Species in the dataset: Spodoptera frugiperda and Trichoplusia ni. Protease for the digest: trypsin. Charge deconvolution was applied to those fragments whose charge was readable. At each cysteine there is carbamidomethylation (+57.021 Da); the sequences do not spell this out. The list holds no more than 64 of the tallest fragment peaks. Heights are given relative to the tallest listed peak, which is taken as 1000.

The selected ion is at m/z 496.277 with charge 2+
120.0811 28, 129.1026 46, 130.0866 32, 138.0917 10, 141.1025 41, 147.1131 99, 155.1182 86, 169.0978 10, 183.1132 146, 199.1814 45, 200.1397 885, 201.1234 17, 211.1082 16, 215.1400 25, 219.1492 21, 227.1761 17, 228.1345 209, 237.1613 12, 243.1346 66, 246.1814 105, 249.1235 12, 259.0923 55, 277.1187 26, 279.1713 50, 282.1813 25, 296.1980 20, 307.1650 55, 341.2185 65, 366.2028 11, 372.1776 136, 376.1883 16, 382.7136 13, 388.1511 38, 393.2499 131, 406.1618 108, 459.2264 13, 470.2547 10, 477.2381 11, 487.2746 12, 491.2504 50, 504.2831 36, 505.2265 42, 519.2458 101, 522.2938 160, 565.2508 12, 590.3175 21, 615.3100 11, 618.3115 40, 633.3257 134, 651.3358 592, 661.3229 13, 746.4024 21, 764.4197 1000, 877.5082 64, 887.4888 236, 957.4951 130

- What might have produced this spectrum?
  * NLIEEFVK (0.99)

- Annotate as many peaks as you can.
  {"120.08": "immonium F", "129.10": "y1-H2O", "130.09": "y1-NH3", "147.11": "y1", "199.18": "LI-CO internal", "200.14": "a2", "211.11": "b2-NH3", "215.14": "IE-CO internal", "227.18": "LI internal", "228.13": "b2", "243.13": "IE internal", "246.18": "y2", "249.12": "EF-CO internal", "259.09": "EE internal", "277.12": "EF internal", "341.22": "b3", "372.18": "IEE internal", "376.19": "EFV internal", "382.71": "y6++", "388.15": "EEF-H2O internal", "393.25": "y3", "406.16": "EEF internal", "487.27": "prec-H2O++", "504.28": "y4-H2O", "505.23": "EEFV internal", "519.25": "IEEF internal", "522.29": "y4", "633.33": "y5-H2O", "651.34": "y5", "746.40": "y6-H2O", "764.42": "y6", "877.51": "y7"}

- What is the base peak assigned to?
  The identity of the m/z 764.4197 peak is y6: the last 6 residues (IEEFVK), charge 1+.